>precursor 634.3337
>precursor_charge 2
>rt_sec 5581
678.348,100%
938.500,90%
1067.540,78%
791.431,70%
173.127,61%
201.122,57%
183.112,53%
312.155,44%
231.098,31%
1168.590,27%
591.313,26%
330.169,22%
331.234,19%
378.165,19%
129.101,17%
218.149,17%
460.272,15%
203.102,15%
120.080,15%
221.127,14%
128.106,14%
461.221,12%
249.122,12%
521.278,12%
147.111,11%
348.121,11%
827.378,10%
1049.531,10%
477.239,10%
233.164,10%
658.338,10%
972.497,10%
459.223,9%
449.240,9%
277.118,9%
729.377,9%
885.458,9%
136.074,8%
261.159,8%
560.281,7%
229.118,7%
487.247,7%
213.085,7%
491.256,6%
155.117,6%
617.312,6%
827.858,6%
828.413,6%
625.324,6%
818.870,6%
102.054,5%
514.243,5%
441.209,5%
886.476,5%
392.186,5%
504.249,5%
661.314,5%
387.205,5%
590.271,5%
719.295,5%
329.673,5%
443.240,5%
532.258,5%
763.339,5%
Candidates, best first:
1. VTEFLSMELAK: high
PTMs: none | Elemental formula: C57H94N12O18S | Monoisotopic mass: 1266.6530 Da | Mass error: -0.1 ppm | Backbone bonds with an ion: 10 of 10 | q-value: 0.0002 | Neutral mass: 1266.653 Da | Residues whose order the peaks leave open: none
Fragment matches: 678.348 y6, 938.500 y8, 1067.540 y9, 791.431 y7, 173.127 a2, 201.122 b2, 183.112 b2-H2O, 312.155 b3-H2O, 231.098 internal-TE, 1168.590 y10, 591.313 y5, 330.169 b3, 331.234 y3, 378.165 internal-TEF, 129.101 y1-H2O, 218.149 y2, 460.272 y4, 203.102 internal-TE-CO, 120.080 immonium F, 249.122 internal-EF-CO, 147.111 y1, 348.121 internal-SME, 1049.531 y9-H2O, 477.239 b4, 233.164 internal-FL-CO, 459.223 b4-H2O, 449.240 a4, 277.118 internal-EF, 261.159 internal-FL, 213.085 internal-TE-H2O, 625.324 parent-H2O^2, 102.054 immonium E, 661.314 y6-NH3
Likely co-fragmented peptide: LKDNHATYQLDLFSGVAHGFAAR, charge 4, m/z 633.58; its peaks: 521.278 y5, 658.338 y6, 729.377 y7, 972.497 y10

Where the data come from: Sample details: organism: Saccharomyces cerevisiae. enzyme=trypsin. Peptide fragmentation: HCD.